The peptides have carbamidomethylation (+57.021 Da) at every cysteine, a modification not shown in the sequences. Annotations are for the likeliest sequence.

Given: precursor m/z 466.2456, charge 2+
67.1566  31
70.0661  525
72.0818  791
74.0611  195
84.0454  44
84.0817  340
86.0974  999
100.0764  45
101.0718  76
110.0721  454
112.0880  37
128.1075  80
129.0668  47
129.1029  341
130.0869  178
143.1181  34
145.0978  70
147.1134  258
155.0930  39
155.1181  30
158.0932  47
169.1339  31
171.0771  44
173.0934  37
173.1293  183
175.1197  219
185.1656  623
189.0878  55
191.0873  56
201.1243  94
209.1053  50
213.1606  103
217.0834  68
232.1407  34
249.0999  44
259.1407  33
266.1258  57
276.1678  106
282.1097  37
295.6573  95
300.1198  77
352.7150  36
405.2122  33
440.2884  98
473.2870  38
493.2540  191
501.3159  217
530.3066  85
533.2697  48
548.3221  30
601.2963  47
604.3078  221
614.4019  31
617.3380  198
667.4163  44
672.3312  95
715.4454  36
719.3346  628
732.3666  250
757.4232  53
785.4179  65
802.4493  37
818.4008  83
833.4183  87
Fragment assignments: y1 175.1197 | y2 276.1678 | y3 405.2122 | y4 533.2697 | y5 604.3078 | y6 719.3346 | y7 818.4008 | b2 213.1606 | y1-NH3 158.0932 | y2-NH3 259.1407 | a2 185.1656 | immonium V 72.0818 | immonium T 74.0611 | immonium E-H2O 84.0454 | immonium L/I 86.0974 | immonium Q 101.0718 | immonium R-NH3 112.0880
Peptide: LVDAQETR
Probability: 99%
Other candidates: none close
Modifications: none
Elemental formula: C38H66N12O15
Theoretical neutral mass: 930.4771 Da
Species: Streptomyces rimosus

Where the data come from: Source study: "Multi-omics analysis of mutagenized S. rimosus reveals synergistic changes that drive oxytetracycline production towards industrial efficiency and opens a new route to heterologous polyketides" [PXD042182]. Sample: Streptomyces rimosus subsp. rimosus. The protease used was trypsin. Mass spectrometer: Q Exactive HF. The peak lists were processed by MaxQuant, which moves fragments of known charge to their 1+ m/z.